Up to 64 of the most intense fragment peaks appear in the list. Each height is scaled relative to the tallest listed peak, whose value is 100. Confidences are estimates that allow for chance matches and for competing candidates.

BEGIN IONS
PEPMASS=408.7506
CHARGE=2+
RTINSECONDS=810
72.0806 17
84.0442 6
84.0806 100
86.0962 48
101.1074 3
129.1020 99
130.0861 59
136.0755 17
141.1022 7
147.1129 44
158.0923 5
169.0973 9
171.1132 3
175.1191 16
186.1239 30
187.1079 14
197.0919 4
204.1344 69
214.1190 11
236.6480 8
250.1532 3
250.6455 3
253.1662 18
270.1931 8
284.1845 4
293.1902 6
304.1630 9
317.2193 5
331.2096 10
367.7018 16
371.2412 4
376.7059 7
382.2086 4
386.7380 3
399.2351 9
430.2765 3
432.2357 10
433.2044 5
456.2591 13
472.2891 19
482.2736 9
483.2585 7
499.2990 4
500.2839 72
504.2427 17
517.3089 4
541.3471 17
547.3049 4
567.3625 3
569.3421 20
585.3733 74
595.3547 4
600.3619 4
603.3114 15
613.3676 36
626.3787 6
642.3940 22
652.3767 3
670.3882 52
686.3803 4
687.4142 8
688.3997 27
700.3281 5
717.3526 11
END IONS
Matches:
1. LRETIGK 0.99
Molecular formula: C35H65N11O11; Share of listed intensity explained: 72%; Backbone bonds with an ion: 5 of 6; Source protein: Sulfoquinovosyl transferase sqd2 (KIW84_034248, A0A9D4XY39); Residues: 448-454; Protein's organism: Pisum sativum; Observed mass: 815.487 Da
Peaks accounted for:
84.0442 → imm(E-H2O)
84.0806 → imm(K-NH3)
86.0962 → imm(L/I)
101.1074 → imm(K)
129.1020 → y1-H2O
130.0861 → y1-NH3
147.1129 → y1
171.1132 → int(IG)
186.1239 → y2-H2O
187.1079 → y2-NH3
204.1344 → y2
250.6455 → b4++
253.1662 → b2-NH3
270.1931 → b2
317.2193 → y3
371.2412 → a3
382.2086 → b3-NH3
399.2351 → b3
472.2891 → a4
482.2736 → b4-H2O
483.2585 → b4-NH3
500.2839 → b4
547.3049 → y5
585.3733 → a5
595.3547 → b5-H2O
613.3676 → b5
642.3940 → a6
652.3767 → b6-H2O
670.3882 → b6
686.3803 → y6-NH3

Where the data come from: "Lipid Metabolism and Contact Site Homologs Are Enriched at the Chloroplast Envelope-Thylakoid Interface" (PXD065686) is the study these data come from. Sample species: Lathyrus oleraceus. Enzyme used for proteolysis: trypsin. The mass spectrometer was Orbitrap Eclipse.